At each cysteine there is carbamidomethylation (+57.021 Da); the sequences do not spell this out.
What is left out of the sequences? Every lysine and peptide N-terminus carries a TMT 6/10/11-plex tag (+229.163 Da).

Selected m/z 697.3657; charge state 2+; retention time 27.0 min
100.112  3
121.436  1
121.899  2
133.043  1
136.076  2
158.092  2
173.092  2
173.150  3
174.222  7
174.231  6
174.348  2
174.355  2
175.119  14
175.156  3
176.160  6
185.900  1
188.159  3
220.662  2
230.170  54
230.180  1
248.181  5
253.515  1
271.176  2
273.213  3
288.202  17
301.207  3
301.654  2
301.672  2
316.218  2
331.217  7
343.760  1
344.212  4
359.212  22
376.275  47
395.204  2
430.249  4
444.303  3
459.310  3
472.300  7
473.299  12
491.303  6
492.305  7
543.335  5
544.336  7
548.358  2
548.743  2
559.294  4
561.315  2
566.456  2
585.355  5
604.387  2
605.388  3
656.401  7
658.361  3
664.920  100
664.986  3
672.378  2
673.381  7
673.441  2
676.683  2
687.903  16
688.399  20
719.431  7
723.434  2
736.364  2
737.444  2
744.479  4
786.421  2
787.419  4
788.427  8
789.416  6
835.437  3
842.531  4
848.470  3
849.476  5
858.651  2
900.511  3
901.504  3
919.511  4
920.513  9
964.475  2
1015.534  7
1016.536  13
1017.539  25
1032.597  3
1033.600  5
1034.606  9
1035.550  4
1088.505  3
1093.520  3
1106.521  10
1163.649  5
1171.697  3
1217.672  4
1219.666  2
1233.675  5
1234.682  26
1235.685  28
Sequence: AEEVMSTELR - probable
Modifications: only the fixed ones
Bonds covered: 6 of 9
Observed mass: 1392.717 Da
Residues whose order the peaks leave open: M5-E8
Assigned peaks: 175.119 [y1 +R]; 288.202 [y2 +L]; 736.364 [y6]; 835.437 [y7 +V]; 964.475 [y8 +E]; 1093.520 [y9 +E]; 301.207 [b1 +A]; 430.249 [b2 +E]; 559.294 [b3 +E]; 658.361 [b4 +V]; 1106.521 [b8]; 158.092 [y1-NH3]; 271.176 [y2-NH3]; 1088.505 [b8-H2O]; 273.213 [a1]; 230.170 [intact tag]

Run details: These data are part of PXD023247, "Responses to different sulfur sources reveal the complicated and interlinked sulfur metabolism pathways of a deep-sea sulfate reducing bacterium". The sample derives from Oceanidesulfovibrio marinus. The sample: run type: fraction series; strain: CS1; material: cells. The proteins underwent trypsin digestion. The peptide ions were fragmented by HCD; the mass spectrometer was Q Exactive Plus.